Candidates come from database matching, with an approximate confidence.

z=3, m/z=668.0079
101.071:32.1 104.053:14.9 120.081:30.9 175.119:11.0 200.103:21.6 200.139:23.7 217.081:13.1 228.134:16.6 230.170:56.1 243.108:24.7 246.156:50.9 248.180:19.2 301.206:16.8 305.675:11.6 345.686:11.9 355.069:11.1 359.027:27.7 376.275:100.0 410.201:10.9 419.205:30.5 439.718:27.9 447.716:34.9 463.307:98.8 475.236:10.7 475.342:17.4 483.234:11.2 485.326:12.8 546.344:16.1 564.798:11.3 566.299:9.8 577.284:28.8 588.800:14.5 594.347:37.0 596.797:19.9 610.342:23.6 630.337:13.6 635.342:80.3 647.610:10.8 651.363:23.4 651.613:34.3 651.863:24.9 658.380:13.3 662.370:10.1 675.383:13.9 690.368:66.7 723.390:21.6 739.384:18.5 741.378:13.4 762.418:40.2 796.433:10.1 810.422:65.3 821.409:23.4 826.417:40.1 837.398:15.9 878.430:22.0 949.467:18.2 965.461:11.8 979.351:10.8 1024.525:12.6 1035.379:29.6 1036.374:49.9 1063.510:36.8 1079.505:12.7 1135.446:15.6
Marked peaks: 104.053 immonium M | 230.170 cleaved tag | 243.108 internal GAN | 305.675 y3(2+) | 376.275 y1 | 463.307 y2 | 546.344 y3-CH4SO | 577.284 b3 | 610.342 y3 | 662.370 a4 | 675.383 y4-CH4SO | 690.368 b4 | 739.384 y4 | 762.418 y5-CH4SO | 821.409 b5 | 826.417 y5 | 878.430 b6 | 949.467 b7 | 1063.510 b8
Assignment: (tmt)-M(ox)AEIMGANISEM(ox)SK(tmt) (confidence 0.95)
Formula: C77[13C]8H146N18[15N]2O28S3 | Intensity explained: 40% | Taxon: Oceanidesulfovibrio marinus | Neutral mass: 2001.002 Da

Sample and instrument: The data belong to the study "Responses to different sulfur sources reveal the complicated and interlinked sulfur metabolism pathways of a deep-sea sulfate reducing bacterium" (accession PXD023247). organism=Oceanidesulfovibrio marinus. The protease used was trypsin. MS2 spectra: HCD, acquired on Q Exactive Plus.